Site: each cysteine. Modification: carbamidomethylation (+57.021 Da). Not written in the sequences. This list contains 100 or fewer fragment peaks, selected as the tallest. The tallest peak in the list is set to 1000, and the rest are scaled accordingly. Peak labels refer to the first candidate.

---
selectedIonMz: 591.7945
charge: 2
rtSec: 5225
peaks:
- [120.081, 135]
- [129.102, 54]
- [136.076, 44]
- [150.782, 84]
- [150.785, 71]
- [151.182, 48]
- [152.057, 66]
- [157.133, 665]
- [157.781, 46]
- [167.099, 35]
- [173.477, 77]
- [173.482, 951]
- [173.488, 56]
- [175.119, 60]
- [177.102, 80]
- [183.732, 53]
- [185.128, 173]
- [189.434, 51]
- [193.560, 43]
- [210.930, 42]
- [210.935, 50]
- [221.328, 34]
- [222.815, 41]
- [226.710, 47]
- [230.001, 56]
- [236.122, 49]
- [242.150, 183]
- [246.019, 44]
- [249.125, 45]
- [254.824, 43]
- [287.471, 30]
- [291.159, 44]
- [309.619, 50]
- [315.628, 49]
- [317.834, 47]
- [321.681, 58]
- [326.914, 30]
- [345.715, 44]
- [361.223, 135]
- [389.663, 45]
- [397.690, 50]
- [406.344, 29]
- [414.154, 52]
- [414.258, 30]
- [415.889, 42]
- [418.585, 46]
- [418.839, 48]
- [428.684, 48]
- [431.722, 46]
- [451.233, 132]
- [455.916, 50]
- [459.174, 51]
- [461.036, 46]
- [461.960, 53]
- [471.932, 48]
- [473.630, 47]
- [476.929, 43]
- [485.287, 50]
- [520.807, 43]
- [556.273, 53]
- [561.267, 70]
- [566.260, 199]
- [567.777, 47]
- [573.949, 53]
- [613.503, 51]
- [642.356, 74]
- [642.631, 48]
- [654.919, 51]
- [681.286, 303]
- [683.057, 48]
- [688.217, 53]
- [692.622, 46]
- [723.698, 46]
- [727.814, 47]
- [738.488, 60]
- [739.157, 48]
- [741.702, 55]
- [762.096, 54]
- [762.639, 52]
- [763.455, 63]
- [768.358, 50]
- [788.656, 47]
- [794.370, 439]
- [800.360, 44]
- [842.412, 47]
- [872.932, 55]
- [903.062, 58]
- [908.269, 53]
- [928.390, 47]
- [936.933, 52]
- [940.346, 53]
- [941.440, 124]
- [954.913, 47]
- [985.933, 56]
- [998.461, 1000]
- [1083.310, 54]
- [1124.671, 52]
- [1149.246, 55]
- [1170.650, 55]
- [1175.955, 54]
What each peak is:
mz,ion
120.081,imm F
157.133,a2+
175.119,y1+
185.128,b2+
242.150,b3+
397.690,y6++
451.233,y3+
556.273,y9++
566.260,y4+
681.286,y5+
794.370,y6+
941.440,y7+
998.461,y8+
Likeliest peptide: AIGFIDDM[+31.9898]IR (90%)
PTMs: dioxidation on M8; Molecular formula: C51H83N13O17S; Error: -0.5 ppm; Bond coverage: 8 of 9; Protein: Uncharacterized protein (CHLRE_06g294950v5, A0A2K3DQI2); Position in protein: 307-316; Observed mass: 1181.574 Da

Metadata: Sample species: Chlamydomonas reinhardtii. The digest was prepared with trypsin. Acquisition: HCD on Orbitrap Fusion.